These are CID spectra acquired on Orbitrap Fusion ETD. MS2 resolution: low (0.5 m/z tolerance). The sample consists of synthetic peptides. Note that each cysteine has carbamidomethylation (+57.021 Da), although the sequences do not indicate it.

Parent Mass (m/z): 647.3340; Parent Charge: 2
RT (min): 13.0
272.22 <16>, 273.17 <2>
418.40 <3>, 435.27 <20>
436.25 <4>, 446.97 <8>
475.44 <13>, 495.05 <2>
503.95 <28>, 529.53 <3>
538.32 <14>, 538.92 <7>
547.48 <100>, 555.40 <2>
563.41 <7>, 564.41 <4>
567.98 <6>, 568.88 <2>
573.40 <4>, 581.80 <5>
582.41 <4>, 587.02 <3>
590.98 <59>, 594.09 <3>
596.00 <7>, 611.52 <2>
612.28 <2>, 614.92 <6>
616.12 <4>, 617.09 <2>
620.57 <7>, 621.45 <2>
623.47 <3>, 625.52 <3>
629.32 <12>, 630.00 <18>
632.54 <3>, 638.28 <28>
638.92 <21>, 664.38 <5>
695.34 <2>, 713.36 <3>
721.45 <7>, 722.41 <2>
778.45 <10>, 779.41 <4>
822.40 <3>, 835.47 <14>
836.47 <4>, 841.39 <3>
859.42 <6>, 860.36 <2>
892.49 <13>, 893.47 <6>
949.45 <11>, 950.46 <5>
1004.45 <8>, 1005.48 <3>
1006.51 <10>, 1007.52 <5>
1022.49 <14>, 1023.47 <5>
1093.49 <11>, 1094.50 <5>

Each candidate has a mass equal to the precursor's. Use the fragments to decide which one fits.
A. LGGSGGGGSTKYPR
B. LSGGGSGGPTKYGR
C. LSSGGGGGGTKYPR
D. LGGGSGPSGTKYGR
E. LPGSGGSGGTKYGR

Answer: C

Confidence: almost certain
Peak annotations:
mz,ion
272.22,y2
435.27,y3
563.41,y4
664.38,y5
721.45,y6
778.45,y7
835.47,y8
892.49,y9
446.97,y9²⁺
949.45,y10
475.44,y10²⁺
1006.51,y11
503.95,y11²⁺
1093.49,y12
547.48,y12²⁺
590.98,y13²⁺
573.40,b8
859.42,b11
1022.49,b12
538.32,y12-H2O²⁺
612.28,b9-H2O
713.36,b10-H2O
841.39,b11-H2O
1004.45,b12-H2O
638.28,prec-H2O²⁺
436.25,y3 13C
722.41,y6 13C
779.41,y7 13C
836.47,y8 13C
860.36,b11 13C
893.47,y9 13C
950.46,y10 13C
1007.52,y11 13C
1023.47,b12 13C
1094.50,y12 13C